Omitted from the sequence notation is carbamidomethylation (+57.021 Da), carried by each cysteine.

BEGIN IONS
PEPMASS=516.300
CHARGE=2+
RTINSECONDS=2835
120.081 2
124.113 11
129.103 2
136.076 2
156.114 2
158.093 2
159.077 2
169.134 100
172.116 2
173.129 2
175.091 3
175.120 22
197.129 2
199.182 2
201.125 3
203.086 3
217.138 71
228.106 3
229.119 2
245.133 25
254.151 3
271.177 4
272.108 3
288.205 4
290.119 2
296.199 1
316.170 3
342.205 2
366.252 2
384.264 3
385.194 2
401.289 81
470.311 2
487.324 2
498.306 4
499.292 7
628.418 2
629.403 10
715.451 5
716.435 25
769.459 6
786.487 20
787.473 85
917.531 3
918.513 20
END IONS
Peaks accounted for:
  787.473 y7
  401.289 y3
  217.138 a2
  716.435 y6
  245.133 b2
  175.120 y1
  918.513 y8
  629.403 y5
  499.292 y4-NH3
  769.459 y7-H2O
  288.205 y2
  271.177 y2-NH3
  498.306 y4-H2O
  201.125 internal-SL
  175.091 internal-MA-CO
  384.264 y3-NH3
  316.170 b3
  272.108 internal-MAS-H2O
  203.086 internal-MA
  385.194 b4-H2O
  158.093 y1-NH3
  290.119 internal-MAS
  229.119 internal-LN(+0.98)
  173.129 internal-SL-CO
  159.077 internal-AS
  342.205 internal-LN(+0.98)L
Matches: {"IMASLN(+0.98)LLR": "99%"}
Mods: deamidation on N6 | Explained intensity: 70% | Species: Homo sapiens | Residues whose order the peaks leave open: L5-N6

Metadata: The origin of the sample is Homo sapiens. The peptides come from proteins digested with trypsin. Fragment ions were generated by HCD.